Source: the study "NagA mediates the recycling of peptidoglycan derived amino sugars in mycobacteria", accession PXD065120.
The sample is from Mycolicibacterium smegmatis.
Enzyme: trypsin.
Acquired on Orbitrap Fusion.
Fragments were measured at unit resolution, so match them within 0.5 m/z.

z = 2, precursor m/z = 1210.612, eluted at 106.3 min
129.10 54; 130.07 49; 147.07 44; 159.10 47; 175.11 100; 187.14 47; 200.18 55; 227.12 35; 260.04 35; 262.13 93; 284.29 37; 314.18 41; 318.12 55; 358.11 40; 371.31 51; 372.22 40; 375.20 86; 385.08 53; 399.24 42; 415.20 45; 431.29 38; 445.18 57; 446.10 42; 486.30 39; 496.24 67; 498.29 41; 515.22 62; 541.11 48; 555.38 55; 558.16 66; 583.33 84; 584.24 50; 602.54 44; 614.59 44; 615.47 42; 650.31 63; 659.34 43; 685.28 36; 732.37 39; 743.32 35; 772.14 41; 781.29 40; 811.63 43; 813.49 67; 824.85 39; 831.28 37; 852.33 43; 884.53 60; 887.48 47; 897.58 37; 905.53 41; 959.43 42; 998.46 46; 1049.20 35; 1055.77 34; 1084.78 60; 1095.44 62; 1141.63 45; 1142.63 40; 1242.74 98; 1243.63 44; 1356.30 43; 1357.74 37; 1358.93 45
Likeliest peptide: TC[Carbamidomethyl]ILTDDMIDTGGTIAGAVNLLR
Assignment confidence: very high, 99%
Mods: carbamidomethylation on C2
Theoretical neutral mass: 2419.2087 Da
Explained intensity: 23%
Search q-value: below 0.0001
Protein: Ribose-phosphate pyrophosphokinase (prs, I7FK71)
Taxon: Mycolicibacterium smegmatis
Measured neutral mass: 2419.209 Da
Fragment ions: 175.11 y1, 262.13 b2, 375.20 b3, 515.22 y4, 813.49 y8, 1084.78 y11, 1141.63 y12, 1142.63 y12 M+1, 1242.74 y13, 1243.63 y13 M+1, 1357.74 y14